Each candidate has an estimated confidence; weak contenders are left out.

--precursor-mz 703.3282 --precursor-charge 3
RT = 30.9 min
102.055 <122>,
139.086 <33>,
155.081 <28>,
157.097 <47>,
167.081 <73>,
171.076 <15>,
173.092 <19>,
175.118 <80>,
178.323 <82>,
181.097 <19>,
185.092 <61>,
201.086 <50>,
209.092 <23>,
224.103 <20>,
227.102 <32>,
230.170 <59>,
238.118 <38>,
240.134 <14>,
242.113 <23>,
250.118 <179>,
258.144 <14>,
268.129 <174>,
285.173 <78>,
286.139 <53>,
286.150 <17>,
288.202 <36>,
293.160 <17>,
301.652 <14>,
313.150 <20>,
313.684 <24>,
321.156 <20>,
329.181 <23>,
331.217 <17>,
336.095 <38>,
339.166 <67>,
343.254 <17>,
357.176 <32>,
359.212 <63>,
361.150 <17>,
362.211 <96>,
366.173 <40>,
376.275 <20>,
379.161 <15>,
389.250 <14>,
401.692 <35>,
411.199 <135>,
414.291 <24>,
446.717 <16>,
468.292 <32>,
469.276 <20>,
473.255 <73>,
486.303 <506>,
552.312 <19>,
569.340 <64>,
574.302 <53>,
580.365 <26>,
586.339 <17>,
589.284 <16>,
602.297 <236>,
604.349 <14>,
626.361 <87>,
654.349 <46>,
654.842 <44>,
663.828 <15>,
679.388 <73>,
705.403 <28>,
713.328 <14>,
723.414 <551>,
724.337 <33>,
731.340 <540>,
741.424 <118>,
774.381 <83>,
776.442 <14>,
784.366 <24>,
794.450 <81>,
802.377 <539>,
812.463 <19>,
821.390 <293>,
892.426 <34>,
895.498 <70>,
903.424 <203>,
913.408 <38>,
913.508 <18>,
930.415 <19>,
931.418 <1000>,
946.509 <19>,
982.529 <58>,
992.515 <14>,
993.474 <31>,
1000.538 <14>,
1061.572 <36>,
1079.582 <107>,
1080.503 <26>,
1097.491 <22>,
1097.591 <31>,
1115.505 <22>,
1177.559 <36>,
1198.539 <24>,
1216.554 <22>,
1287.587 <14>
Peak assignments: 175.118: y1+ | 288.202: y2+ | 389.250: y3+ | 486.303: y4+ | 724.337: y6+ | 821.390: y7+ | 411.199: y7++ | 892.426: y8+ | 446.717: y8++ | 993.474: y9+ | 1080.503: y10+ | 1177.559: y11+ | 589.284: y11++ | 359.212: b1+ | 473.255: b2+ | 602.297: b3+ | 731.340: b4+ | 802.377: b5+ | 931.418: b6+ | 1115.505: b8+ | 1216.554: b9+ | 1287.587: b10+ | 468.292: y4-H2O+ | 469.276: y4-NH3+ | 569.340: y5-H3PO4+ | 285.173: y5-H3PO4++ | 626.361: y6-H3PO4+ | 313.684: y6-H3PO4++ | 723.414: y7-H3PO4+ | 362.211: y7-H3PO4++ | 794.450: y8-H3PO4+ | 895.498: y9-H3PO4+ | 982.529: y10-H3PO4+ | 1079.582: y11-H3PO4+ | 713.328: b4-H2O+ | 784.366: b5-H2O+ | 913.408: b6-H2O+ | 1097.491: b8-H2O+ | 1198.539: b9-H2O+ | 331.217: a1+ | 574.302: a3+ | 774.381: a5+ | 903.424: a6+ | 155.081: internal PG | 157.097: internal PS-CO | 167.081: internal PS-H2O | 173.092: internal TA | 185.092: internal PS | 201.086: internal EA | 209.092: internal EP-H2O | 227.102: internal EP | 268.129: internal PST-H2O | 286.139: internal PST | 336.095: internal PGT(ph) | 357.176: internal PSTA | 102.055: imm E | 230.170: tag ion
Leading candidate: (tmt)-ENEEAEPSTAPGT(ph)PTLR 99%
Mods: a TMT 6/10/11-plex tag on the N-terminus and phosphorylation on T13
Molecular formula: C82[13C]4H140N22[15N]O36P
Precursor mass error: -2.2 ppm
Explained intensity: 82%
Species: Mus musculus

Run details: Species sampled: Mus musculus. Experimental condition: strain: C57BL/6J; material: quadriceps muscle; extract: TiO2 phosphopeptide enrichment (acetyl-lysine flow-through); sex: female; mixed groups: young, aged, aged + Corylin, pooled reference. The protease used was trypsin. Mass spectrometer: Orbitrap Fusion Lumos.